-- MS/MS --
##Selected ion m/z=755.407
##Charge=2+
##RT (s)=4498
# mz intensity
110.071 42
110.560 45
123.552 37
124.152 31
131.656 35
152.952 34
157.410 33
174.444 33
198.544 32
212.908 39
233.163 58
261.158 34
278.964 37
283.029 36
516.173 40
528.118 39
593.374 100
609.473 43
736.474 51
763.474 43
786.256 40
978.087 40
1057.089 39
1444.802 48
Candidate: LFQEDNGLPVHIK (90%)
PTMs: none
Intensity explained: 27%
Bond coverage: 3 of 12
Order not shown by the fragments: L1-F2, Q3-N6, G7-L8, P9-K13
Labelled peaks: imm(H) (110.07), a2 (233.16), b2 (261.16), y5 (593.37), y7 (763.47)

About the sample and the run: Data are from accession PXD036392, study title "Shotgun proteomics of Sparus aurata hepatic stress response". This one is from Sparus aurata. The sample was digested using trypsin. MS instrument: Q Exactive.